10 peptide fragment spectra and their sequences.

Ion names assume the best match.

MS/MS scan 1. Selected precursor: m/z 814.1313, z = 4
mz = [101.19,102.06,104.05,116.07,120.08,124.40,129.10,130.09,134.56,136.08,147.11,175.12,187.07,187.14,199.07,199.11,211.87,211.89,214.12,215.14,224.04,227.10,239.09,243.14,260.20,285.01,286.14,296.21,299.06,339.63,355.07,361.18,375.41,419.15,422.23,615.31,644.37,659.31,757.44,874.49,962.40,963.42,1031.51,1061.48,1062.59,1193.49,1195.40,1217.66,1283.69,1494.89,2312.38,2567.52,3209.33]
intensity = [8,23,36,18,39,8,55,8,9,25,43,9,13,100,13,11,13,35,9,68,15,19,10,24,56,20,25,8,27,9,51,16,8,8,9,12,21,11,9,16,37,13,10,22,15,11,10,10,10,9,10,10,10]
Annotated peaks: y1+ +K 147.11, y2+ +I 260.20, y7+ 874.49, y10+ +DID 1217.66, y17++ 1031.51, b6+ 659.31, b8+ +C[+71.0371]E 962.40, b9+ +V 1061.48, y1-H2O+ 129.10, y1-NH3+ 130.09, imm(E) 102.06, imm(M) 104.05, imm(F) 120.08
ID: HTSFVSC[+71.0371]EVMPEFNDEIDIDIRTEDIK
Confidence in the match: 0.90
From protein: Peptide chain release factor 2 (prfB, P28367)

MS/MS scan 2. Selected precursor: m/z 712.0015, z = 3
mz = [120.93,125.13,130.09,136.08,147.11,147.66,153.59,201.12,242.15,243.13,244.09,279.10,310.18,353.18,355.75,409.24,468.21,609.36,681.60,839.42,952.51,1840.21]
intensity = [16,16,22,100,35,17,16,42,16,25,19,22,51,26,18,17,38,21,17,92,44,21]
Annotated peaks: y1+ +K 147.11, y2+ +Y 310.18, y3+ +V 409.24, y5+ +SI 609.36, y7+ +DD 839.42, y8+ +L 952.51, b2+ +EL 243.13, y1-NH3+ 130.09, b3-H2O+ 353.18, b4-H2O+ 468.21, int(SI) 201.12, int(LQ) 242.15, int(YD) 279.10, imm(Y) 136.08
ID: ELQDMSSYDLLDDSIVYK
Confidence in the match: 0.90
Chemical formula: C93H144N20O35S | Calculated monoisotopic mass: 2132.9824 Da | Bonds covered: 7 of 17 | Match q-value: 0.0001 | From protein: DNA integrity scanning protein DisA (disA, P37573) | Order taken from the database: E1-L2, Q3-L10, S14-I15

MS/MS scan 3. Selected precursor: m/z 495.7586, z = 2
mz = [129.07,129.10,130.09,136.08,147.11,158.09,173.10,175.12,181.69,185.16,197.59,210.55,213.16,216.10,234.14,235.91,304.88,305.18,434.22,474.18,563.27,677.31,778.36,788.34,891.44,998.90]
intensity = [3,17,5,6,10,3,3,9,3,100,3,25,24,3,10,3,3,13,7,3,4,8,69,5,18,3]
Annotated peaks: y1+ +K 147.11, y2+ +S 234.14, y3+ +A 305.18, y4+ +E 434.22, y5+ +E 563.27, y6+ +N 677.31, y7+ +T 778.36, y8+ +L 891.44, b2+ +VL 213.16, y1-H2O+ 129.10, y1-NH3+ 130.09, a2+ 185.16, int(TN) 216.10, int(TNEE) 474.18
ID: VLTNEEASK
Confidence in the match: 0.99
Chemical formula: C41H71N11O17 | Calculated monoisotopic mass: 989.5029 Da | Bonds covered: 8 of 8 | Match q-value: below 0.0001 | From protein: ATP-dependent protease ATPase subunit ClpY (clpY, P39778) | Order taken from the database: none

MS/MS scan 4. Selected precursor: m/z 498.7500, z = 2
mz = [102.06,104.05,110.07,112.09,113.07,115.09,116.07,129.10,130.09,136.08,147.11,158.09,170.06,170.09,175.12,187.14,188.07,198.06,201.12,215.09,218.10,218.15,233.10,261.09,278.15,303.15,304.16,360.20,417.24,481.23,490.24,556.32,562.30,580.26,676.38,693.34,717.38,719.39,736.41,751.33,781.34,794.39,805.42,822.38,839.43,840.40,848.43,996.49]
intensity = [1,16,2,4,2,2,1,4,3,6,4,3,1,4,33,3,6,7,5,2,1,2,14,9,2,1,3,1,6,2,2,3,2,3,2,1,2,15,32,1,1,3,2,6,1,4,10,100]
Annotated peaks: y1+ +R 175.12, y2+ +E 304.16, y3+ +I 417.24, y5+ +YR 736.41, b2+ +ME 261.09, b4+ +YR 580.26, b5+ +I 693.34, b6+ +E 822.38, y1-NH3+ 158.09, y4-NH3+ 556.32, y5-NH3+ 719.39, y5-NH3++ 360.20, y6-NH3+ 848.43, a2+ 233.10, a6+ 794.39, prec-NH3++ 490.24, prec+ 996.49, int(EYRI) 562.30, imm(E) 102.06, imm(M) 104.05, imm(R-NH3) 112.09, imm(Y) 136.08
ID: MEYRIER
Confidence in the match: 0.98
Chemical formula: C42H69N13O13S | Calculated monoisotopic mass: 995.4859 Da | Bonds covered: 4 of 6 | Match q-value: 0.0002 | From protein: Fumarate hydratase class II (fumC, P07343) | Order taken from the database: M1-E2, Y3-R4

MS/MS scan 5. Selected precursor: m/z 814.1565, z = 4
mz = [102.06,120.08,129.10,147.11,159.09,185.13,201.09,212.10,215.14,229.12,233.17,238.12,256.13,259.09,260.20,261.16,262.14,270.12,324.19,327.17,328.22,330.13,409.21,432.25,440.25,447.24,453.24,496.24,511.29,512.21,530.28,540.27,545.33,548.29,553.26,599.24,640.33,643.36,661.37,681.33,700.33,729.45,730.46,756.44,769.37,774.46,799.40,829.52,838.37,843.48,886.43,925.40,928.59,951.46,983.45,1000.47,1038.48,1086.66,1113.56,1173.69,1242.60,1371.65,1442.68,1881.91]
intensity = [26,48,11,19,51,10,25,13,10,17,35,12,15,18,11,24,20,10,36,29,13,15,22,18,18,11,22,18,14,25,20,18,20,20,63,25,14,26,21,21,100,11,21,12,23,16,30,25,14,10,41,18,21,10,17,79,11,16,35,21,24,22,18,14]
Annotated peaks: y1+ +K 147.11, y2+ +D 262.14, y3+ +F 409.21, y4+ +S 496.24, y5+ +G 553.26, y6+ +F 700.33, y7+ +V 799.40, y8+ +S 886.43, y9+ +N 1000.47, y10+ +I 1113.56, y11+ +E 1242.60, y12+ +E 1371.65, y13+ +A 1442.68, y18+ 1881.91, b2+ +LF 261.16, b3+ +W 447.24, b4+ +T 548.29, b5+ +L 661.37, b6+ +L 774.46, y1-H2O+ 129.10, y9-NH3+ 983.45, y14-H2O++ 769.37, b4-H2O+ 530.28, b5-H2O+ 643.36, b6-H2O+ 756.44, b7-H2O+ 843.48, a2+ 233.17, int(AL) 185.13, int(AE) 201.09, int(PN) 212.10, int(TL) 215.14, int(PTG-H2O) 238.12, int(PTG) 256.13, int(EE) 259.09, int(PTGA) 327.17, int(TLL) 328.22, int(AEE) 330.13, int(PTGAL) 440.25, int(PTGALA) 511.29, int(PNGGGE) 512.21, imm(E) 102.06, imm(F) 120.08, imm(W) 159.09
ID: LFWTLLSPNGGGEPTGALAEEINSVFGSFDK
Confidence in the match: 0.99
Chemical formula: C149H221N35O47 | Calculated monoisotopic mass: 3252.5979 Da | Bonds covered: 19 of 30 | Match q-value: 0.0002 | From protein: Superoxide dismutase [Mn] (sodA, P54375) | Order taken from the database: L1-F2, S7-E13, P14-L18

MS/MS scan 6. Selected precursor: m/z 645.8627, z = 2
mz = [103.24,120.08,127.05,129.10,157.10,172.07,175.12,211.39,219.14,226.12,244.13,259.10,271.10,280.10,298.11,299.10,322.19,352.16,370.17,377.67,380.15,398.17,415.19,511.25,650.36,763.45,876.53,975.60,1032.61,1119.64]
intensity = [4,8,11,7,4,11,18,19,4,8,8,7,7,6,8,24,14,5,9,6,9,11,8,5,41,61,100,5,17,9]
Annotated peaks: y1+ +R 175.12, y2+ +F 322.19, y5+ +SQL 650.36, y6+ +L 763.45, y7+ +I 876.53, y8+ +V 975.60, y9+ +G 1032.61, y10+ +S 1119.64, b2+ +GN 172.07, b3+ +S 259.10, b5+ +GV 415.19, b4-H2O+ 298.11, b4-NH3+ 299.10, b5-NH3+ 398.17, b6-NH3+ 511.25, int(GV-CO) 129.10, int(GV) 157.10, int(SGV-H2O) 226.12, int(SGV) 244.13, imm(F) 120.08
ID: GNSGVILSQLFR
Confidence in the match: 0.99
Chemical formula: C57H95N17O17 | Calculated monoisotopic mass: 1289.7092 Da | Bonds covered: 8 of 11 | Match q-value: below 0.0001 | From protein: Protein YloV (yloV, O34751) | Order taken from the database: G1-N2, S8-L10

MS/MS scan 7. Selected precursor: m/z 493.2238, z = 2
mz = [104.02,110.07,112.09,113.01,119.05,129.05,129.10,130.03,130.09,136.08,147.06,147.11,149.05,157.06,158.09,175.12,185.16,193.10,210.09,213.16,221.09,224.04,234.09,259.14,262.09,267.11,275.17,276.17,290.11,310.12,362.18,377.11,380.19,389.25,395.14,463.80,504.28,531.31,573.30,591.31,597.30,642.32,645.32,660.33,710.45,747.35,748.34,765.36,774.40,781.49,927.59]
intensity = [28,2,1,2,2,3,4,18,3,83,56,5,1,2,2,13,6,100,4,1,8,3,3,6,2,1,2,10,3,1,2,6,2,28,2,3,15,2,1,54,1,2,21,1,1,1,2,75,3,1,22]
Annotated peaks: y1+ +R 175.12, y2+ +T 276.17, y3+ +I 389.25, y4+ +D 504.28, y5+ +S 591.31, y6+ +C[+71.0371] 765.36, b2+ +GY 221.09, b3+ +C[+71.0371] 395.14, y1-NH3+ 158.09, y2-NH3+ 259.14, y5-H2O+ 573.30, y6-H2O+ 747.35, y6-NH3+ 748.34, a2+ 193.10, int(C[+71.0371]S-CO) 234.09, int(C[+71.0371]S) 262.09, int(C[+71.0371]SD) 377.11, imm(R-NH3) 112.09, imm(Y) 136.08
ID: GYC[+71.0371]SDITR
Confidence in the match: 0.90

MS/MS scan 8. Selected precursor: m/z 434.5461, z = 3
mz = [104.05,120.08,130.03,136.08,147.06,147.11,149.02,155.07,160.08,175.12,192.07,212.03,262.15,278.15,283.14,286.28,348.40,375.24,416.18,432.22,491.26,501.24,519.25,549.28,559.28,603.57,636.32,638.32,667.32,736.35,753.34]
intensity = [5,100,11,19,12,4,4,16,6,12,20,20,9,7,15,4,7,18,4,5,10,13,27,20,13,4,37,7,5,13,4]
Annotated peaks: y1+ +R 175.12, y2+ +S 262.15, y3+ +L 375.24, y4+ +C[+71.0371] 549.28, y5+ +S 636.32, b4+ 432.22, b5+ +S 519.25, b7+ +FS 753.34, b5-H2O+ 501.24, a5+ 491.26, imm(F) 120.08
ID: RSTSSFSC[+71.0371]LSR
Confidence in the match: 0.90
From protein: Keratin, type II cytoskeletal 2 epidermal (KRT2, P35908)

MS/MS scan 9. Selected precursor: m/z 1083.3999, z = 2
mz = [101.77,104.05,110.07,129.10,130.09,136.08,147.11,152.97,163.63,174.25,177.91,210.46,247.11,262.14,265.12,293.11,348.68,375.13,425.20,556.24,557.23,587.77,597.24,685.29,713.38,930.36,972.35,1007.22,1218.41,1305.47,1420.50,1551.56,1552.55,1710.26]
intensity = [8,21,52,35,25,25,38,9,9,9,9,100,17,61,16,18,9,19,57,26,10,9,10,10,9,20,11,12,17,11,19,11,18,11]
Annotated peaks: y1+ +K 147.11, y2+ +D 262.14, y3+ +Y 425.20, y4+ +M 556.24, y5+ +E 685.29, y7+ +MN 930.36, y10+ +EMD 1305.47, y11+ +D 1420.50, y12+ +M 1551.56, b2+ +EY 293.11, y1-H2O+ 129.10, y1-NH3+ 130.09, b5-H2O+ 597.24, b8-H2O+ 972.35, b10-H2O+ 1218.41, a2+ 265.12, imm(M) 104.05, imm(H) 110.07, imm(Y) 136.08
ID: EYGQHMDEMDMNEMYDK
Confidence in the match: 0.99
Chemical formula: C88H128N22O34S4 | Calculated monoisotopic mass: 2164.7846 Da | Bonds covered: 10 of 16 | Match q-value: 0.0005 | From protein: Ribonucleoside-diphosphate reductase subunit alpha (nrdE, P50620) | Order taken from the database: E1-Y2, G3-H5, E8-D10, M11-N12

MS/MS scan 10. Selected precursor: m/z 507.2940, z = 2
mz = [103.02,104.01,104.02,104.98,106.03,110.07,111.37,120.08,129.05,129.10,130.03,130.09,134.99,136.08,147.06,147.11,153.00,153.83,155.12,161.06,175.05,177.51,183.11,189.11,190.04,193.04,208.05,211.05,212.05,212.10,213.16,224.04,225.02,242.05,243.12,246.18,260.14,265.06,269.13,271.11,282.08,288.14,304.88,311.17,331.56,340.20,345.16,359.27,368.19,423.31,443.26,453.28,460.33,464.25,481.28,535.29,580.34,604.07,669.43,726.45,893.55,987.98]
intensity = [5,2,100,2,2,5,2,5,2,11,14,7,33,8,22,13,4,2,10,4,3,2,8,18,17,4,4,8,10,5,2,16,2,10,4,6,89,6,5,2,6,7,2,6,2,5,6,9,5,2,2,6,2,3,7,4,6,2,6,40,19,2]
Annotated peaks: y1+ +K 147.11, y2+ +V 246.18, y3+ +L 359.27, y6+ +PNV 669.43, y7+ +G 726.45, b2+ +C[+71.0371]L 288.14, b3+ +G 345.16, y1-H2O+ 129.10, y1-NH3+ 130.09, a1+ 147.06, a2+ 260.14, int(GPN) 269.13, int(PNV) 311.17
ID: C[+71.0371]LGPNVLVK
Confidence in the match: 0.90
From protein: Putative protein YfkA (yfkA, O34400)

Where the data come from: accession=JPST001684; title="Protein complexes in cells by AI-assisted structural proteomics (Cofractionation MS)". Taxon: Bacillus subtilis subsp. subtilis str. 168. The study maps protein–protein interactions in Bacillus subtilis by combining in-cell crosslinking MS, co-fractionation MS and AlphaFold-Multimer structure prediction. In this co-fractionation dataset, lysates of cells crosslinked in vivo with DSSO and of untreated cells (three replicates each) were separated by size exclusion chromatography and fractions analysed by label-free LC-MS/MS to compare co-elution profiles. Digestion was done with trypsin. Acquisition was done on Q Exactive.